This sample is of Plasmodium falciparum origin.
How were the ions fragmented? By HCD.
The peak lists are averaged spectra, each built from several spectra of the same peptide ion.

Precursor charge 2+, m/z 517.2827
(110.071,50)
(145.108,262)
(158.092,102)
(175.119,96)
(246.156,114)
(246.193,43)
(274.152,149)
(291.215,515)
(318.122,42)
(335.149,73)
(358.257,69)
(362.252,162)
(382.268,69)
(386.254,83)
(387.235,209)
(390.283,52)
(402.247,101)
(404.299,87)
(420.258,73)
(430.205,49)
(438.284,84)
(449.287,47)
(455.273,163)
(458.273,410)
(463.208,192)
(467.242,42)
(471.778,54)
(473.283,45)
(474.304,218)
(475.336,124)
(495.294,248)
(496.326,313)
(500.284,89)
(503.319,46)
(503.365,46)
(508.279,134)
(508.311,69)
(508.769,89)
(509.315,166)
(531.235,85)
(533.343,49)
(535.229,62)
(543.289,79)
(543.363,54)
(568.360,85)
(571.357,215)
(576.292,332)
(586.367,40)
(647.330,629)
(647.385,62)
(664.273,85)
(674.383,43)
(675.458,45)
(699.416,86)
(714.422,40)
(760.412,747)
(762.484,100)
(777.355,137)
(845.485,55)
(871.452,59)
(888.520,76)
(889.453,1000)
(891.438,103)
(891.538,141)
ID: (itraq4)-ELAIQC(cam)R
Probability correct: 0.99
Competing matches: none in contention
Monoisotopic mass: 1032.5508 Da
Matched intensity: 42%
Annotation: 145.11 (cleaved tag), 158.09 (y_1-NH3), 175.12 (y_1), 246.16 (a_1), 274.15 (b_1), 318.12 (y_2-NH3), 335.15 (y_2), 387.24 (b_2), 458.27 (b_3), 463.21 (y_3), 508.28 (prec-H2O^2+), 508.77 (prec-NH3^2+), 543.36 (a_4), 571.36 (b_4), 576.29 (y_4), 647.33 (y_5), 699.42 (b_5), 760.41 (y_6)